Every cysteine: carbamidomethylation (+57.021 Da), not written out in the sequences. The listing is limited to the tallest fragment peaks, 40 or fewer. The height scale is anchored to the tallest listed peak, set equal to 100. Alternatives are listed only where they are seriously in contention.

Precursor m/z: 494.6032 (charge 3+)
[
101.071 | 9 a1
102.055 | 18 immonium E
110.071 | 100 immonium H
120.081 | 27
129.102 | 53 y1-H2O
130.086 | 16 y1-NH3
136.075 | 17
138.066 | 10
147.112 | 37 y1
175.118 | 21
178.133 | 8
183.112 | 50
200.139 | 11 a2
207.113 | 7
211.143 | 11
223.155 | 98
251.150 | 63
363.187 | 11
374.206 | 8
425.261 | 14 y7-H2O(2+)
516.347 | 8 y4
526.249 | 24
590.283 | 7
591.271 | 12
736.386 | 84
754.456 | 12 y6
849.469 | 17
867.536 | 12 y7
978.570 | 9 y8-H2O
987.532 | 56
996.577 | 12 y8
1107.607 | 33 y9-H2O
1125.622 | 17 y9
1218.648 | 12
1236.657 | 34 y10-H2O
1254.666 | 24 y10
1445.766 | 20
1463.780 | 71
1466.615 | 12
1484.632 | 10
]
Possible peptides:
* QVEEELTHLQKK: high, 99%
PTMs: none | Chemical formula: C64H108N18O22 | Monoisotopic mass: 1480.7886 Da | Precursor mass error: -0.5 ppm | Share of listed intensity explained: 39% | Species: Homo sapiens | Measured neutral mass: 1480.788 Da

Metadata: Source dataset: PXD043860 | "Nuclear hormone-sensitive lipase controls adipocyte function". The sample material stems from Homo sapiens. The proteins were cleaved with trypsin. Spectra from Q Exactive. Where isotope peaks gave a fragment's charge, it was converted to its singly charged m/z.